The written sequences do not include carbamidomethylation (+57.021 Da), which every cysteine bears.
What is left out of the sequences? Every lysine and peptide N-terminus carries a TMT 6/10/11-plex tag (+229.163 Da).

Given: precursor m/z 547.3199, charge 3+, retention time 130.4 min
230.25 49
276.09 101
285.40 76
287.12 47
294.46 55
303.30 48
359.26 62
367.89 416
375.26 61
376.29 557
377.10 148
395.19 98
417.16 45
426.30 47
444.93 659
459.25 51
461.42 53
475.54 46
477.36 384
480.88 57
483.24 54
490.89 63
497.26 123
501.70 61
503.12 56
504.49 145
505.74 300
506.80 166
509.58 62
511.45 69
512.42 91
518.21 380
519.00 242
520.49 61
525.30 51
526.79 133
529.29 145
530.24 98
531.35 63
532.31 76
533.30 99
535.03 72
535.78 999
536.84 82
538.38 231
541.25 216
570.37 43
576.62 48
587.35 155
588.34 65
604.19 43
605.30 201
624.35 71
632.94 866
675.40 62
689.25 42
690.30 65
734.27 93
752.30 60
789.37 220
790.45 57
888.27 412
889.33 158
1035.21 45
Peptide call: SEPFVVFQTK (firm)
Modified residues: only the fixed ones | Precursor error: -0.5 ppm | Matched intensity: 48% | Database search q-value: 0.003 | Observed mass: 1638.938 Da | Order not fixed by the main ion series: S1-F4
Assigned peaks:
632.94: b9++
444.93: b6++
376.29: y1
888.27: b6
477.36: y2
518.21: b7++
789.37: b5
605.30: y3
889.33: b6 isotope
587.35: y3-H2O
377.10: y1 isotope
395.19: b5++
734.27: y4-H2O
690.30: b4
359.26: y1-NH3
752.30: y4
790.45: b5 isotope
525.30: b3-H2O
459.25: y2-H2O
426.30: y5++

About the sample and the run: The origin of the sample is Homo sapiens. Sample conditions: run type: fraction series; material: hiPSC-derived pancreatic endocrine cells and adult pancreatic islets (mixed in TMT pool); extract: basic pH reversed-phase peptide fraction. The digestion used trypsin. Instrument used: Orbitrap Fusion. Fragmentation used: CID. The fragment scans are low resolution (about ±0.5 m/z).